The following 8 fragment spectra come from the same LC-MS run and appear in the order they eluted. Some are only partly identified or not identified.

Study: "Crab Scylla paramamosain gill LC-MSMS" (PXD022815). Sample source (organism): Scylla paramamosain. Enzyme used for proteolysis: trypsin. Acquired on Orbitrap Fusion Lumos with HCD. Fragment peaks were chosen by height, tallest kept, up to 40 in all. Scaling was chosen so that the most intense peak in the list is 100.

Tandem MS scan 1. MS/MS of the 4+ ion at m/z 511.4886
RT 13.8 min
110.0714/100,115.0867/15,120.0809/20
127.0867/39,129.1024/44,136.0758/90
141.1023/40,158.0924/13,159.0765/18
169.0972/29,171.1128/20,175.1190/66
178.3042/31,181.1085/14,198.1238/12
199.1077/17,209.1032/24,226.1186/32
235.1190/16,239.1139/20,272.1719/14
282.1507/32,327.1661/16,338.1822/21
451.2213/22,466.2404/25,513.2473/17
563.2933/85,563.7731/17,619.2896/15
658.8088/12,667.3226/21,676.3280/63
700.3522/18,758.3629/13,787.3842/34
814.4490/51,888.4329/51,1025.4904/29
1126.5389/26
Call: APTGN[Deamidated]SYPQTHTSHPQYR
Estimated probability: 90%
Formula: C88H127N27O30
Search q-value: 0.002
Peak assignments:
ion	m/z
imm(H)	110.0714
imm(Y)	136.0758
a2	141.1023
y1-NH3	158.0924
int. TG	159.0765
b2	169.0972
int. PT-CO	171.1128
y1	175.1190
int. PQ-CO	198.1238
int. PT	199.1077
int. PQ	226.1186
int. HP	235.1190
int. TH	239.1139
y4++	282.1507
b4	327.1661
y2	338.1822
y11+++	451.2213
y3	466.2404
y8++	513.2473
y4	563.2933
y9++	563.7731
y10-NH3++	619.2896
y11-H2O++	667.3226
y11++	676.3280
y5	700.3522
y6	787.3842
y7	888.4329
y8	1025.4904
y9	1126.5389

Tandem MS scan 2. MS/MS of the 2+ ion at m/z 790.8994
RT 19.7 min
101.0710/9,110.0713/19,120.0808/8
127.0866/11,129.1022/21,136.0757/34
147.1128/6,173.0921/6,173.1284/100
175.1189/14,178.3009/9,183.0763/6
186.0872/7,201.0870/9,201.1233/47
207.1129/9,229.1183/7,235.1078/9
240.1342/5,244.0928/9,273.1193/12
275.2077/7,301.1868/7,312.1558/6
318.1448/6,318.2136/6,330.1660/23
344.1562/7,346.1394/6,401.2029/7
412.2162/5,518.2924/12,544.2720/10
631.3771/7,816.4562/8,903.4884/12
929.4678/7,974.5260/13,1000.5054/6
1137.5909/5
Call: none found

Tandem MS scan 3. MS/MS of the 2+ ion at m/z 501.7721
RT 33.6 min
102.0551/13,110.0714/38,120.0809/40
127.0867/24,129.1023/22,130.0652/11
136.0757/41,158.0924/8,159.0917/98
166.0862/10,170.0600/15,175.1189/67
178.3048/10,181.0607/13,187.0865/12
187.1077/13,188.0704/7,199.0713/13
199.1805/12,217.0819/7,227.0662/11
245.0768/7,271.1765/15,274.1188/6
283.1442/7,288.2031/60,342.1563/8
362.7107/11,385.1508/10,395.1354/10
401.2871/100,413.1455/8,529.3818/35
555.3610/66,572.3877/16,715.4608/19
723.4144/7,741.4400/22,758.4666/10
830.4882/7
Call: EDWK[Carbamyl]IIR
Estimated probability: 90%
Formula: C45H71N13O13
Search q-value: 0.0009
Peak assignments:
ion	m/z
a1	102.0551
y1-NH3	158.0924
imm(W)	159.0917
y1	175.1189
a2	217.0819
b2-H2O	227.0662
b2	245.0768
y2-NH3	271.1765
y2	288.2031
y3	401.2871
b3-H2O	413.1455
y4-NH3	555.3610
y4	572.3877
y5-NH3	741.4400
y5	758.4666

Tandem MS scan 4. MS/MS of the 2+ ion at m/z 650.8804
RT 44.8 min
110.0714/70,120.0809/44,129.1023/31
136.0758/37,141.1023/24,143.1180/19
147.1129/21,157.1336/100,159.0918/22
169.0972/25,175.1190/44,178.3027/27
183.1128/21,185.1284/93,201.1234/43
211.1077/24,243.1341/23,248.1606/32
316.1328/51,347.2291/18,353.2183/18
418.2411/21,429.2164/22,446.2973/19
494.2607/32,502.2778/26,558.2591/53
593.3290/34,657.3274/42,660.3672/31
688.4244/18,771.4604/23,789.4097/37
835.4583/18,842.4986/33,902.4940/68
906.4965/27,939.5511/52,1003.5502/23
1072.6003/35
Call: ALLPAM[Oxidation]LEVVTK
Estimated probability: 99%
Formula: C59H105N13O17S
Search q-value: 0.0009
Peak assignments:
ion	m/z
y1-H2O	129.1023
y1	147.1129
a2	157.1336
b2	185.1284
y2	248.1606
int. PAM[Oxidation]	316.1328
y3	347.2291
int. LPAM[Oxidation]	429.2164
y4	446.2973
y9++	502.2778
int. PAM[Oxidation]LE	558.2591
int. PAM[Oxidation]LEV	657.3274
y6	688.4244
y7-CH4SO	771.4604
y7	835.4583
y8-CH4SO	842.4986
y8	906.4965
y9-CH4SO	939.5511
y9	1003.5502

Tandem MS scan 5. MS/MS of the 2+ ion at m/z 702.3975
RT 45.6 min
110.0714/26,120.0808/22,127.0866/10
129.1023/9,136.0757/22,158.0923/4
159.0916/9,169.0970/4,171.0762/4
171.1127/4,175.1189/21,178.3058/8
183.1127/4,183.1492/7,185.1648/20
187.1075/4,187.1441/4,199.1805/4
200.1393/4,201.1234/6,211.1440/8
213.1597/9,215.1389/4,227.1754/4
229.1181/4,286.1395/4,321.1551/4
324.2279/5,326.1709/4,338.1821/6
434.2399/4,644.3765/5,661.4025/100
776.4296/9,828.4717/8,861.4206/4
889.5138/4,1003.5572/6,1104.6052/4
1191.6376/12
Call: VLSTNIDPLIYR
Estimated probability: 99%
Formula: C64H106N16O19
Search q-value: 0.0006
Peak assignments:
ion	m/z
imm(Y)	136.0757
y1-NH3	158.0923
y1	175.1189
int. LS-H2O	183.1127
int. PL-CO	183.1492
a2	185.1648
int. LI-CO	199.1805
int. LS	201.1234
int. PL	211.1440
b2	213.1597
int. LI	227.1754
int. ID	229.1181
y2-NH3	321.1551
int. PLI	324.2279
int. IDP	326.1709
y2	338.1821
y3-NH3	434.2399
y5-NH3	644.3765
y5	661.4025
y6	776.4296
y7	889.5138
y8	1003.5572
y9	1104.6052
y10	1191.6376

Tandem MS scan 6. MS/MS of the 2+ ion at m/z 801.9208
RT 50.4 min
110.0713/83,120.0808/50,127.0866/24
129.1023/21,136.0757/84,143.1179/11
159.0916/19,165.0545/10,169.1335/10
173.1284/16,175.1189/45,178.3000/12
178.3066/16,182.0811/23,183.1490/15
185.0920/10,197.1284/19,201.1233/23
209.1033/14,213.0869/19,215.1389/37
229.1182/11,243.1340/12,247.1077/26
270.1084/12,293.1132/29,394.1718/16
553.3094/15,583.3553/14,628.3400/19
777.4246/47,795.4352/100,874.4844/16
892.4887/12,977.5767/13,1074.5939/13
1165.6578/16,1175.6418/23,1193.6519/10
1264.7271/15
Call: EIALRPDPLSTVEY
Estimated probability: 90%
Formula: C72H115N17O24
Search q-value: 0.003
Peak assignments:
ion	m/z
imm(Y)	136.0757
int. LS-CO	173.1284
y1	182.0811
int. PD-CO	185.0920
int. LS	201.1233
int. PD	213.0869
a2	215.1389
int. VE	229.1182
b2	243.1340
y2-H2O	293.1132
b5	583.3553
b7-H2O	777.4246
b7	795.4352
b8-H2O	874.4844
b8	892.4887
b10-H2O	1074.5939
a11	1165.6578
b11-H2O	1175.6418
b11	1193.6519

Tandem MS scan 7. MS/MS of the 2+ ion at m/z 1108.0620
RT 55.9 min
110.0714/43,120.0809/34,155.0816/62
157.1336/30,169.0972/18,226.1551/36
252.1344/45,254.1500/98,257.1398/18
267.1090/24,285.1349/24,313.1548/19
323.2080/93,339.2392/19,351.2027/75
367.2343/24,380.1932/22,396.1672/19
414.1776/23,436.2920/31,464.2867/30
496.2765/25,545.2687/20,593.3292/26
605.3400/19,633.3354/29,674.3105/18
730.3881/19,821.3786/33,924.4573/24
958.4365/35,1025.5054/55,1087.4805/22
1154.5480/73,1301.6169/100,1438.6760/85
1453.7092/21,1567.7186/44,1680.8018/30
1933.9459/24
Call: FALPPGVLEHFETATRDPAF
Estimated probability: 45%
Peak assignments:
ion	m/z
imm(H)	110.0714
imm(F)	120.0809
b19++	1025.5054
y10	1154.5480

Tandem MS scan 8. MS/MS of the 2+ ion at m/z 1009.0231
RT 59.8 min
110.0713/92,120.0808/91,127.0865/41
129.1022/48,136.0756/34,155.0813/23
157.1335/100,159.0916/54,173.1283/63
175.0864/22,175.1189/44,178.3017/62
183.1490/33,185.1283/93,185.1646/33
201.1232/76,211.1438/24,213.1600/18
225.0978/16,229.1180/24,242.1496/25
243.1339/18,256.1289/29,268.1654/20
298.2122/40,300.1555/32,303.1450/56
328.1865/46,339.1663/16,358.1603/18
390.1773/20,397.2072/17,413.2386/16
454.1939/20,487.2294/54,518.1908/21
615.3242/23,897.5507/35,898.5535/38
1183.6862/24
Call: SIFWADDGLDTGPILLQR
Estimated probability: 35%
Peak assignments:
ion	m/z
imm(F)	120.0808
imm(W)	159.0916
a2	173.1283
y1	175.1189
b2	201.1232
int. TGP	256.1289
int. GPI	268.1654
y8	897.5507
y8 isotope	898.5535